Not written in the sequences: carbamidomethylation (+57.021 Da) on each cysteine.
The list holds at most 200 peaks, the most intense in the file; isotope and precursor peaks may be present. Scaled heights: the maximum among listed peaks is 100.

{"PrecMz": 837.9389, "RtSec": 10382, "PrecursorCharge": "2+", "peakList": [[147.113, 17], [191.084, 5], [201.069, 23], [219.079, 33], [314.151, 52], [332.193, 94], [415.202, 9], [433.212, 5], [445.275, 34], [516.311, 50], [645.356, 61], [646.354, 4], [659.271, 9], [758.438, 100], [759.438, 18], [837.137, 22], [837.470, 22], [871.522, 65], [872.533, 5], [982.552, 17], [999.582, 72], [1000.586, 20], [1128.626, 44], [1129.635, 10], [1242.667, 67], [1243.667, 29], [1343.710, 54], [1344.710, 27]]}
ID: MSLTNEQIIEAIGQK
Posterior probability: 99%
Mods: none
Molecular formula: C71H123N19O25S
Calculated mass: 1673.8658 Da
Precursor error: -1.5 ppm
Intensity explained: 87%
Backbone bonds with an ion: 11 of 14
Measured neutral mass: 1673.863 Da
Order not fixed by the main ion series: M1-S2, L3-T4, G13-Q14
Annotated peaks:
147.113 y1
332.193 y3
445.275 y4
516.311 y5
645.356 y6
758.438 y7
871.522 y8
999.582 y9
1128.626 y10
1242.667 y11
219.079 b2
433.212 b4
982.552 y9-17
201.069 b2-18
314.151 b3-18
415.202 b4-18
659.271 b6-17
191.084 a2
646.354 y6 13C
759.438 y7 13C
872.533 y8 13C
1000.586 y9 13C
1129.635 y10 13C
1243.667 y11 13C

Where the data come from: Organism: Pseudomonas putida KT2440. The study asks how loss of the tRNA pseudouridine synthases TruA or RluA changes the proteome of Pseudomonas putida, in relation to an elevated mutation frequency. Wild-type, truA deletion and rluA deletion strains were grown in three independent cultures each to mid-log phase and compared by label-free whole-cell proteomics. Sample conditions: strain: PaW85 (KT2440 isogenic); material: whole cells; genotype: rluA deletion; medium: M9 glucose + casamino acids; time: mid-log phase. Proteins were digested with trypsin. Spectra were acquired on LTQ Orbitrap XL.